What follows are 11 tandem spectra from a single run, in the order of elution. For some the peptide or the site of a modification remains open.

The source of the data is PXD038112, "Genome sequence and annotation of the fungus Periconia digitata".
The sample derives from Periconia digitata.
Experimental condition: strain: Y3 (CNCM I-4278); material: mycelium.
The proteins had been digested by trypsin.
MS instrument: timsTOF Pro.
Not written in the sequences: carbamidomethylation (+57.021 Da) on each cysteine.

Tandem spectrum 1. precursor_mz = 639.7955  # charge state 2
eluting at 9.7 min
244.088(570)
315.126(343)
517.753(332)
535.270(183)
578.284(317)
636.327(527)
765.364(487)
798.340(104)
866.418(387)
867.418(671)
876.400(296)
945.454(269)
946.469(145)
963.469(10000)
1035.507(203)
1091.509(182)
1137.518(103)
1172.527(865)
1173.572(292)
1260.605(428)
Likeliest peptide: DAGAPTETTSATR via the M+1 peak
P(correct): 0.90
Modified residues: none; Molecular formula: C50H84N16O23; Theoretical neutral mass: 1276.5895 Da
Fragment assignments: 244.088 [b3] | 315.126 [b4] | 517.753 [y10++] | 535.270 [y5] | 636.327 [y6] | 765.364 [y7] | 866.418 [y8] | 867.418 [y8 13C] | 945.454 [y9-H2O] | 963.469 [y9] | 1091.509 [y11]

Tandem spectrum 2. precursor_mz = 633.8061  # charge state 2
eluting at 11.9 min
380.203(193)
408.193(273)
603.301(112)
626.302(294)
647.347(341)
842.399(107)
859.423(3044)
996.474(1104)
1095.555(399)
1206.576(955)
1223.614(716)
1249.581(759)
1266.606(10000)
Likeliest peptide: (carb)-QVHPDTGISNR
P(correct): 0.40
Fragment assignments: 380.203 [a3] | 408.193 [b3] | 647.347 [y6] | 842.399 [y8-NH3] | 859.423 [y8] | 996.474 [y9] | 1095.555 [y10] | 1266.606 [prec]

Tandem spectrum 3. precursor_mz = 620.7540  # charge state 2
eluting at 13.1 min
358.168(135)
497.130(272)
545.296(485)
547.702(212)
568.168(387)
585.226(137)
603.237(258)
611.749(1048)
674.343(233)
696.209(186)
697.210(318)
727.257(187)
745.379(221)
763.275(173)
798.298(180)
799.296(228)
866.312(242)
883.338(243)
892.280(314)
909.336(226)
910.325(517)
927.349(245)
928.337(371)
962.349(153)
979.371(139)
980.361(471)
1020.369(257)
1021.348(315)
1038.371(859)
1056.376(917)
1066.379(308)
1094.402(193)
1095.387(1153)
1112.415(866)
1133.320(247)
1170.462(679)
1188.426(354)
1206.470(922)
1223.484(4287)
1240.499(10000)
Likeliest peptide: ALEEAEGLNNK with an iron(III) ion in place of three protons (+52.911 Da); the site is not settled
P(correct): 0.90
Fragment assignments: 358.168 [y3-NH3] | 545.296 [y5] | 585.226 [y10++] | 611.749 [prec-H2O++] | 674.343 [y6] | 696.209 [b6] | 745.379 [y7] | 866.312 [b8] | 909.336 [y8-H2O] | 910.325 [y8-NH3] | 927.349 [y8] | 962.349 [b9-H2O] | 980.361 [b9] | 1038.371 [y9-H2O] | 1056.376 [y9] | 1094.402 [b10] | 1240.499 [prec]

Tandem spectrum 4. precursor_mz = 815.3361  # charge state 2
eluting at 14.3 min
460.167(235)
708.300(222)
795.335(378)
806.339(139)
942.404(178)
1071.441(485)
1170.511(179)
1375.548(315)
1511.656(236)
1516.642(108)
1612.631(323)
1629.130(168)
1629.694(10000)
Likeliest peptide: DNETVEFSGHTDAAH
P(correct): 0.90
Modified residues: none; Molecular formula: C67H96N20O28; Theoretical neutral mass: 1628.6703 Da
Fragment assignments: 460.167 [b4] | 708.300 [y7] | 795.335 [y8] | 806.339 [prec-H2O++] | 942.404 [y9] | 1071.441 [y10] | 1170.511 [y11]

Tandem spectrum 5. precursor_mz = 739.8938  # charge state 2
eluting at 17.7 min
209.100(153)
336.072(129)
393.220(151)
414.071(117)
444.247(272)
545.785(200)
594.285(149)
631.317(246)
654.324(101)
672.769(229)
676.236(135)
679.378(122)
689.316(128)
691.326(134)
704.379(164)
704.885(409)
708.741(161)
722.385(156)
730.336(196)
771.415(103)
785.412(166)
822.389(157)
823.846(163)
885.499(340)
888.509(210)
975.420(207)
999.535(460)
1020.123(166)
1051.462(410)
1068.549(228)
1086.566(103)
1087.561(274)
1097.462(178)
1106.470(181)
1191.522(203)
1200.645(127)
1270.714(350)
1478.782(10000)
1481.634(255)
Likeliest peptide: AHAISNPTLANLEK
P(correct): 0.90
Modified residues: none; Molecular formula: C64H107N19O21; Theoretical neutral mass: 1477.7889 Da
Fragment assignments: 209.100 [b2] | 393.220 [b4] | 545.785 [b11++] | 594.285 [b6] | 704.379 [y13++] | 771.415 [y7-NH3] | 885.499 [y8] | 999.535 [y9] | 1068.549 [y10-H2O] | 1086.566 [y10] | 1270.714 [y12] | 1478.782 [prec]

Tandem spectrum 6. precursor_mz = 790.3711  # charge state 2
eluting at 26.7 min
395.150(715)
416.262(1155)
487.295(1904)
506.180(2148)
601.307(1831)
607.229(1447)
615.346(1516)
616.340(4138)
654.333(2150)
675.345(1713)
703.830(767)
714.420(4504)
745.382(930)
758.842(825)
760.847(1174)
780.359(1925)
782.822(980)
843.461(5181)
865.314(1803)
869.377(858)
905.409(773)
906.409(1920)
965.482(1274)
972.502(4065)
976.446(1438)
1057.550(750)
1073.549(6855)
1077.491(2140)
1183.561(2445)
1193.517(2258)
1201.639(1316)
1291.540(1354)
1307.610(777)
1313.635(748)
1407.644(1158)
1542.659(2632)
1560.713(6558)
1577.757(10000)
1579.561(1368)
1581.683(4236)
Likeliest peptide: DDFQTEEVQAQLR via the M+1 peak
P(correct): 0.99
Modified residues: none; Molecular formula: C66H103N19O26; Theoretical neutral mass: 1577.7322 Da
Fragment assignments: 416.262 [y3] | 487.295 [y4] | 506.180 [b4] | 601.307 [y10++] | 607.229 [b5] | 615.346 [y5] | 714.420 [y6] | 843.461 [y7] | 865.314 [b7] | 972.502 [y8] | 1073.549 [y9] | 1291.540 [b11]

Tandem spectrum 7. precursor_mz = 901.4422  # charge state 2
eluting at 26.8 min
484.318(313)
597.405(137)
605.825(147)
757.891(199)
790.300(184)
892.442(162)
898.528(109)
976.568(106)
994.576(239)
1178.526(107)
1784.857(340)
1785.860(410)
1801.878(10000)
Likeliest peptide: GTESMSNTPHYLPVLR
P(correct): 0.90
Modified residues: none; Molecular formula: C78H124N22O25S; Theoretical neutral mass: 1800.8829 Da
Fragment assignments: 484.318 [y4] | 597.405 [y5] | 757.891 [y13++] | 790.300 [b8-H2O] | 892.442 [prec-H2O++] | 994.576 [y8]

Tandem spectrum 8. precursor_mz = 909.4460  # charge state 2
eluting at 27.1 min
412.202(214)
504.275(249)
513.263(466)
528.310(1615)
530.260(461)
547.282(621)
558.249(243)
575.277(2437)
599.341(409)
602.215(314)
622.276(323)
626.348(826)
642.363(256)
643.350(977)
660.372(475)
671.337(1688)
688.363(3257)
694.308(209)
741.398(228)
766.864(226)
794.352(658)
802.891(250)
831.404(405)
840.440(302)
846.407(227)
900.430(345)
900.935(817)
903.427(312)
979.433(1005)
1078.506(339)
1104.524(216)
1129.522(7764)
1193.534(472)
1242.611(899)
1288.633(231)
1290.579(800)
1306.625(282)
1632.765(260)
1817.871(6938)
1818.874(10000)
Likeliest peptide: LANEFIPEGCSAPVQGK via the M+1 peak
P(correct): 0.90
Modified residues: only the fixed ones; Molecular formula: C79H125N21O26S; Theoretical neutral mass: 1815.8825 Da
Fragment assignments: 528.310 [y5] | 547.282 [a5] | 558.249 [b5-NH3] | 575.277 [b5] | 599.341 [y6] | 602.215 [int(PEGCSA)] | 671.337 [b6-NH3] | 688.363 [b6] | 846.407 [y8] | 900.430 [prec-NH3++] | 900.935 [prec-NH3++ 13C] | 903.427 [y9] | 1129.522 [y11] | 1242.611 [y12] | 1632.765 [y15]

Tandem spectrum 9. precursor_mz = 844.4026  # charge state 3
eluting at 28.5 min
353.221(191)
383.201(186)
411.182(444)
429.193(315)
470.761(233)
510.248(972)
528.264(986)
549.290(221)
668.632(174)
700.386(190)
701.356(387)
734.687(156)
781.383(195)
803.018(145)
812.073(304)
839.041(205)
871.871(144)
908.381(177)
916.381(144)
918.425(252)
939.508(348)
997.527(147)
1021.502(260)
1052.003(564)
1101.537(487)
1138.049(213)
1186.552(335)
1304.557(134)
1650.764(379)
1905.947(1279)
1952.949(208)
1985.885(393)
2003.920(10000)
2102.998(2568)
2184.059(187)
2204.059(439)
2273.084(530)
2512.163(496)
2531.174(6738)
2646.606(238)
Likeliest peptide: EEAVVPAAAS(ph)DKDATGPAAPVDELK
P(correct): 0.40
Alternative assignments: EEAVVPAAASDKDAT(ph)GPAAPVDELK (prob. 0.40)
Fragment assignments (first sequence): 411.182 [b4-H2O] | 429.193 [b4] | 510.248 [b5-H2O] | 528.264 [b5] | 549.290 [y11++] | 700.386 [y6] | 734.687 [y22+++] | 871.871 [b18-H2O++] | 918.425 [y18++] | 939.508 [y9] | 1052.003 [y21++] | 1101.537 [y22++] | 1905.947 [y20-H3PO4] | 1985.885 [y20-H2O] | 2003.920 [y20] | 2102.998 [y21] | 2184.059 [y22-H2O] | 2273.084 [y23] | 2531.174 [prec]

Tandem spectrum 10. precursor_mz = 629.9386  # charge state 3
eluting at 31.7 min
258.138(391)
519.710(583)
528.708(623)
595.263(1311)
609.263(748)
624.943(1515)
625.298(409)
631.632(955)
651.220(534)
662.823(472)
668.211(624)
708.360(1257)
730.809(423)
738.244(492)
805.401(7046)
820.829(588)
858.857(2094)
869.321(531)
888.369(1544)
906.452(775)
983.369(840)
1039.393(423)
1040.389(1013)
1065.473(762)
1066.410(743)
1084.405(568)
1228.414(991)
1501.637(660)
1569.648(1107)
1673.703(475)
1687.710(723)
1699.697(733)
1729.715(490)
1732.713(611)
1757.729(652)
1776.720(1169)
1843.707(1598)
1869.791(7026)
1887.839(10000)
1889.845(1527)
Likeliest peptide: LGSEVESIGGTPIFEDGK + an iron(III) ion in place of three protons (+52.911 Da) (site open)
P(correct): 0.40
Fragment assignments: 595.263 [y5] | 668.211 [b6] | 708.360 [y6] | 805.401 [y7] | 906.452 [y8] | 1501.637 [y14] | 1569.648 [b15] | 1699.697 [y16-H2O] | 1757.729 [y17-NH3]

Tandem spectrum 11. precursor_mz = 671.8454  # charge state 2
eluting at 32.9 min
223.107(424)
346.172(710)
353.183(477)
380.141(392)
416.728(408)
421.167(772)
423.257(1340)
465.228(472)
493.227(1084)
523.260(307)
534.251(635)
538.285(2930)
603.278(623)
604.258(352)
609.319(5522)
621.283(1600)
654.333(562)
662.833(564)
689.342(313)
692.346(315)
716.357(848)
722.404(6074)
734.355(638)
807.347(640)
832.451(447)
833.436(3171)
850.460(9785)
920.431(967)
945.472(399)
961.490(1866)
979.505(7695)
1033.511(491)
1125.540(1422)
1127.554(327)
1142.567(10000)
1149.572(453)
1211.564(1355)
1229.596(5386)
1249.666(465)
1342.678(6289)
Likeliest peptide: LSYEQLADLYK
P(correct): 0.99
Modified residues: none; Molecular formula: C62H95N13O20; Theoretical neutral mass: 1341.6816 Da
Fragment assignments: 346.172 [b3-H2O] | 380.141 [int(SYE)] | 416.728 [y7-H2O++] | 421.167 [int(YEQ)] | 423.257 [y3] | 465.228 [a4] | 493.227 [b4] | 534.251 [int(YEQL)] | 538.285 [y4] | 603.278 [b5-H2O] | 604.258 [b5-NH3] | 609.319 [y5] | 621.283 [b5] | 662.833 [prec-H2O++] | 716.357 [b6-H2O] | 722.404 [y6] | 832.451 [y7-H2O] | 833.436 [y7-NH3] | 850.460 [y7] | 920.431 [b8] | 961.490 [y8-H2O] | 979.505 [y8] | 1033.511 [b9] | 1125.540 [y9-NH3] | 1142.567 [y9] | 1229.596 [y10] | 1342.678 [prec]